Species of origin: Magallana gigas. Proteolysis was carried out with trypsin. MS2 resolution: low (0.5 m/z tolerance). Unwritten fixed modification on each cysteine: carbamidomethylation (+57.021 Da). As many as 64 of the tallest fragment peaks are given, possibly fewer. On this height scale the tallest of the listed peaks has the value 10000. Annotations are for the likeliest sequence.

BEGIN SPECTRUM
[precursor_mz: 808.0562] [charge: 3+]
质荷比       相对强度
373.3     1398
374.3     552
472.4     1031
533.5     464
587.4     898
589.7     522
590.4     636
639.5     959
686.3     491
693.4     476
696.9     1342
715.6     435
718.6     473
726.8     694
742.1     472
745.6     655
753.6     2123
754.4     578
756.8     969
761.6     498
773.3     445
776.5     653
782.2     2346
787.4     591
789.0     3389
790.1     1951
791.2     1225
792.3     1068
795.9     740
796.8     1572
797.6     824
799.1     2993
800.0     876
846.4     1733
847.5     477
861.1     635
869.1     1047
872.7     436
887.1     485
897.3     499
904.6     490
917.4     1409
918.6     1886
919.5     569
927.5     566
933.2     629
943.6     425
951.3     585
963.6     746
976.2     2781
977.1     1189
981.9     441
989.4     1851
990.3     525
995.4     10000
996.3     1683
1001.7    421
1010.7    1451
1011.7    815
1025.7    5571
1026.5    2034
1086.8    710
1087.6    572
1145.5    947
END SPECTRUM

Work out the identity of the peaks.
373.3: y3 +PTR; 472.4: y4 +V; 587.4: y5 +D; 846.4: y7 +CV; 917.4: y8 +A; 951.3: b8; 639.5: b11^2+ +NIV; 696.9: b12^2+ +D; 753.6: b13^2+ +I; 789.0: b14^2+ +A; 869.1: b15^2+ +C; 918.6: b16^2+ +V; 976.2: b17^2+ +D; 1025.7: b18^2+ +V; 847.5: y7 isotope

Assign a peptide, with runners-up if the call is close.
DHHNAQFTNIVDIACVDVPTR - very high, 99%

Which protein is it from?
NADH dehydrogenase [ubiquinone] iron-sulfur protein 3, mitochondrial (CGI_10010919, K1Q3W3), residues 105 to 125 (not unique: other genes encoding it, 3).

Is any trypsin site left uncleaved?
There are none.